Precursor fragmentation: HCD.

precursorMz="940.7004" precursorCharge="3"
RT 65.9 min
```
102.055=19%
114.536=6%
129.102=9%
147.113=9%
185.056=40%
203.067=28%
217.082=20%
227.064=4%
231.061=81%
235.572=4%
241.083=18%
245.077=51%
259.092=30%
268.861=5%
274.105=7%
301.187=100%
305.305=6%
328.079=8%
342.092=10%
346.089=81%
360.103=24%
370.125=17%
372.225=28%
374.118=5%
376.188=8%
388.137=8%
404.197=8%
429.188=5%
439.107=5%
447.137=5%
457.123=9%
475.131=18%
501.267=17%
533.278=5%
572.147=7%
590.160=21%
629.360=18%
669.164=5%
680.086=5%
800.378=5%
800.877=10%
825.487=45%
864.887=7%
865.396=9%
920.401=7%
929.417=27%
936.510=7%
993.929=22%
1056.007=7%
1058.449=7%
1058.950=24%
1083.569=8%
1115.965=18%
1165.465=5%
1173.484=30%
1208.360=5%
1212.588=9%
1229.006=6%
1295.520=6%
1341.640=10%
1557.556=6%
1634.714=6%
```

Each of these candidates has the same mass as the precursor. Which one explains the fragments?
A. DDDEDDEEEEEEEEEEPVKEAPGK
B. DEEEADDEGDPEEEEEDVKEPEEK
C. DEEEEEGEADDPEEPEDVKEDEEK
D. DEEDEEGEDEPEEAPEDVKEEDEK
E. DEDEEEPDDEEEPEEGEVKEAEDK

Answer A: DDDEDDEEEEEEEEEEPVKEAPGK. Matched ions (b and y): 20 for A, 3 for B, 3 for C, 3 for D and 3 for E.

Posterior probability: 0.99
Explained peaks:
147.113,y1 +K
301.187,y3 +PG
372.225,y4 +A
501.267,y5 +E
629.360,y6 +K
825.487,y8 +PV
1083.569,y10 +EE
1341.640,y12 +EE
800.378,y14++ +EE
864.887,y15++ +E
929.417,y16++ +E
993.929,y17++ +E
1058.449,y18++ +E
1115.965,y19++ +D
1173.484,y20++ +D
1295.520,y22++ +DE
231.061,b2 +DD
346.089,b3 +D
475.131,b4 +E
590.160,b5 +D
129.102,y1-H2O
936.510,y9-H2O
533.278,y10-H2O++
920.401,y16-H2O++
1229.006,y21-H2O++
328.079,b3-H2O
457.123,b4-H2O
572.147,b5-H2O
203.067,a2
447.137,a4
217.082,internal DE-CO
227.064,internal DE-H2O
241.083,internal EE-H2O
245.077,internal DE
259.092,internal EE
342.092,internal DDE-H2O
360.103,internal DDE
370.125,internal EEE-H2O
374.118,internal DEE
388.137,internal EEE
102.055,imm(E)
800.877,y14++ M+1
865.396,y15++ M+1